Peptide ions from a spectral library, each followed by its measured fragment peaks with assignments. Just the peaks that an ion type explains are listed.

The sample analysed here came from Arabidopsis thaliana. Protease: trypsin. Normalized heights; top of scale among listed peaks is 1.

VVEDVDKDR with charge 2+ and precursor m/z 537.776
-----
876.406(1.000) y7+
171.149(0.458) a2+
488.239(0.288) y8++
747.363(0.285) y6+
438.706(0.217) y7++
632.336(0.205) y5+
199.144(0.203) b2+
429.702(0.173) y7-H2O++
975.480(0.165) y8+
418.241(0.161) y3+
175.119(0.156) y1+
858.391(0.140) y7-H2O+
533.269(0.119) y4+
374.185(0.045) y6++
344.144(0.030) internal VED
443.213(0.030) b4+
316.668(0.029) y5++
229.118(0.027) internal VE
201.123(0.027) internal VE-CO
245.077(0.014) internal ED
290.146(0.012) y2+
900.436(0.012) b8+
-----
Conf.: secure, 99%

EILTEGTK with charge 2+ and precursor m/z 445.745
-----
535.271(1.000) y5+
648.352(0.983) y6+
215.139(0.571) a2+
248.160(0.472) y2+
147.113(0.366) y1+
305.181(0.362) y3+
434.224(0.294) y4+
416.213(0.122) y4-H2O+
243.133(0.086) b2+
630.341(0.084) y6-H2O+
-----
Conf.: secure, 99%

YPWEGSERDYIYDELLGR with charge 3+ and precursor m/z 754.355
-----
1000.969(1.000) y16++
907.932(0.641) y15++
700.001(0.495) y17+++
843.410(0.378) y14++
1049.493(0.253) y17++
587.350(0.112) y5+
865.444(0.105) y7+
702.375(0.080) y6+
256.145(0.071) internal PW-CO
284.139(0.069) internal PW
159.092(0.064) Imm-W
233.127(0.060) a2+
261.123(0.052) b2+
560.742(0.042) b9++
898.927(0.039) y15-H2O++
458.303(0.037) y4+
175.119(0.034) y1+
1141.590(0.031) y9+
-----
Conf.: secure, 99%

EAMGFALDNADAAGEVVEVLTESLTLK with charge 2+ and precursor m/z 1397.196
-----
1516.842(1.000) y14+
1587.873(0.669) y15+
1773.936(0.663) y17+
2074.045(0.626) y20+
904.531(0.383) y8+
1231.705(0.361) y11+
1132.634(0.333) y10+
1844.979(0.299) y18+
791.449(0.277) y7+
1330.786(0.230) y12+
589.234(0.226) b6-H2O+
561.360(0.201) y5+
518.204(0.183) b5-H2O+
1003.604(0.136) y9+
1020.441(0.119) b10+
371.136(0.116) b4-H2O+
1459.812(0.114) y13+
690.399(0.103) y6+
607.253(0.098) b6+
1259.532(0.096) b13-H2O+
361.242(0.088) y3+
1277.535(0.087) b13+
720.336(0.079) b7+
508.219(0.073) a5+
276.133(0.070) internal GFA
1562.673(0.068) b16+
1188.509(0.056) b12-H2O+
1206.511(0.054) b12+
702.318(0.051) b7-H2O+
536.217(0.037) b5+
835.354(0.037) b8+
579.260(0.035) a6+
1388.662(0.031) prec-NH3++
314.116(0.029) b3-H2O+
949.406(0.028) b9+
389.149(0.026) b4+
300.154(0.024) internal ALD
205.096(0.022) internal GF
407.171(0.022) internal AMGF
258.109(0.021) internal ADA
474.325(0.019) y4+
332.125(0.019) b3+
201.086(0.019) b2+
260.195(0.018) y2+
301.114(0.015) internal DNA
-----
Conf.: secure, 99%

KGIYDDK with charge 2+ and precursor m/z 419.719
-----
710.335(1.000) y6+
262.140(0.968) y2+
540.230(0.393) y4+
147.113(0.288) y1+
577.301(0.273) b5+
411.204(0.271) prec-NH3++
377.165(0.235) y3+
394.126(0.129) internal YDD
245.114(0.119) y2-NH3+
653.316(0.112) y5+
244.129(0.104) y2-H2O+
560.269(0.099) b5-NH3+
692.326(0.087) b6+
299.208(0.085) b3+
169.097(0.085) b2-NH3+
279.098(0.082) internal YD
282.181(0.075) b3-NH3+
449.204(0.068) internal GIYD
675.295(0.043) b6-NH3+
559.287(0.040) b5-H2O+
271.212(0.039) a3+
143.118(0.032) internal GI-CO
281.196(0.031) b3-H2O+
171.113(0.029) internal GI
462.269(0.025) b4+
334.177(0.025) internal GIY
186.124(0.023) b2+
168.113(0.019) b2-H2O+
251.102(0.018) internal YD-CO
-----
Conf.: secure, 99%